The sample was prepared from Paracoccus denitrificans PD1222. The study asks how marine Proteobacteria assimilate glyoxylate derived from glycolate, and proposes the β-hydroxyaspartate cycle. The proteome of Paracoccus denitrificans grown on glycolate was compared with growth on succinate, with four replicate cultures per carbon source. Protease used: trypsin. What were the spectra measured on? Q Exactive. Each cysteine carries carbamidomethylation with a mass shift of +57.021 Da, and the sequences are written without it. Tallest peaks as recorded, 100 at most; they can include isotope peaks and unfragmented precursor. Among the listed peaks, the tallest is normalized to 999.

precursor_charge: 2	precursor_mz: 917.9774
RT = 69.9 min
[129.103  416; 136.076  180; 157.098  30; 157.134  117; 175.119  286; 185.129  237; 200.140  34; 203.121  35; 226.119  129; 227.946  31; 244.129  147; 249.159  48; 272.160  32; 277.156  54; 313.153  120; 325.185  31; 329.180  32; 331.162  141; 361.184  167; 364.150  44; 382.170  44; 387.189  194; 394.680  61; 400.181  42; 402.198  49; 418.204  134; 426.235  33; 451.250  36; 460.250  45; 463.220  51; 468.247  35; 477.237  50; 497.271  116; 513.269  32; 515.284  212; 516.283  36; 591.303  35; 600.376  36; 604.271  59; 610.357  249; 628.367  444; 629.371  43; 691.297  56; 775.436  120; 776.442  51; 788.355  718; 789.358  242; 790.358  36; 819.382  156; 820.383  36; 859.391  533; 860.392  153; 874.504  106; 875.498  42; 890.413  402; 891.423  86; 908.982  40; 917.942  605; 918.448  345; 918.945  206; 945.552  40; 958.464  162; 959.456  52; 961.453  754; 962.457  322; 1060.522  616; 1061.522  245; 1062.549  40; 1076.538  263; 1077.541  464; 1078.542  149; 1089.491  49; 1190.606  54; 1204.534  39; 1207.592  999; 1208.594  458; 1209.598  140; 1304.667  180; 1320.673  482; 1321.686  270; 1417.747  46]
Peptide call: LASDKLFVAANNMVGER
Assignment confidence: 99%
Formula: C79H131N23O25S | Theoretical neutral mass: 1833.9407 Da | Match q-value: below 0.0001 | From protein: Polysaccharide biosynthesis protein CapD (Pden_0093, A1AY66) | Position in protein: 140-156 | Organism: Paracoccus denitrificans | Measured neutral mass: 1833.940 Da | Stretches of unproven order: L1-A2, N11-M13, G15-E16
Peak assignments: 129.103 -> VG-CO internal | 157.098 -> VG internal | 157.134 -> a2 | 175.119 -> y1 | 185.129 -> b2 | 244.129 -> DK internal | 272.160 -> b3 | 313.153 -> SDK-H2O internal | 331.162 -> SDK internal | 361.184 -> y3 | 387.189 -> b4 | 402.198 -> ASDK internal | 460.250 -> y4 | 497.271 -> b5-H2O | 515.284 -> b5 | 516.283 -> b5 iso1 | 600.376 -> a6 | 610.357 -> b6-H2O | 628.367 -> b6 | 629.371 -> b6 iso1 | 775.436 -> b7 | 776.442 -> b7 iso1 | 819.382 -> y7 | 820.383 -> y7 iso1 | 874.504 -> b8 | 890.413 -> y8 | 891.423 -> y8 iso1 | 908.982 -> parent-H2O²⁺ | 945.552 -> b9 | 961.453 -> y9 | 962.457 -> y9 iso1 | 1060.522 -> y10 | 1061.522 -> y10 iso1 | 1207.592 -> y11 | 1208.594 -> y11 iso1 | 1209.598 -> y11 iso2 | 1320.673 -> y12 | 1321.686 -> y12 iso1
Likely interfering peptide: IYAEVTGYGATSDGYDMVAPSGEGGER (3+, m/z 918.07): 277.156 -> b2 | 418.204 -> y4 | 477.237 -> b4 | 604.271 -> y6 | 788.355 -> y8 | 859.391 -> y9 | 958.464 -> y10 | 1204.534 -> y12